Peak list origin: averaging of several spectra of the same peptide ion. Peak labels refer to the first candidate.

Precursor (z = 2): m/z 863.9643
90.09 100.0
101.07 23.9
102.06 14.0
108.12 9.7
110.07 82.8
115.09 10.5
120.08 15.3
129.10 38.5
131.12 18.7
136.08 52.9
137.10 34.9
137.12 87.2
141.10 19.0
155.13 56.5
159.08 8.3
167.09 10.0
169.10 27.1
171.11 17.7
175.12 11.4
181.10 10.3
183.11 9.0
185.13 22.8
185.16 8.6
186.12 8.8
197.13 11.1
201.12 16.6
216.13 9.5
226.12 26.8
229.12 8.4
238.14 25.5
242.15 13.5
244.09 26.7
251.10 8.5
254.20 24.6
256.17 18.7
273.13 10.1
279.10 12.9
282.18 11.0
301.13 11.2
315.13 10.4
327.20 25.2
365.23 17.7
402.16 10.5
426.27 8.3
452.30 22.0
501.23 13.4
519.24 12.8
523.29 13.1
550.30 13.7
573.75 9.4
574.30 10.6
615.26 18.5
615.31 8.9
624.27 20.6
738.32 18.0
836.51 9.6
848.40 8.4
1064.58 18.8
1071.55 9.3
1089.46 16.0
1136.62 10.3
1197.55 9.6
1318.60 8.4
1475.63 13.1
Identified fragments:
ion	m/z
y1 +K(+8.01)	155.13
y2 +T	256.17
y4 +PV	452.30
y10	1064.58
b2 +PA	169.10
y1-H2O	137.12
b6-H2O	574.30
a2	141.10
Imm-Q	101.07
Match: PAPTPQAPAQNTTPVTK(+8.01), probability 90%
Modified residues: a heavy SILAC label on K17
Chemical formula: C69[13C]6H123N19[15N]2O25
Explained intensity: 22%
Backbone bonds with an ion: 5 of 16
Source protein: Septum site-determining protein MinC (minC, P18196)
Order taken from the database: P1-A2, P3-A7, P8-T13, P14-V15

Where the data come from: Derived from Escherichia coli. The method of fragmentation was HCD.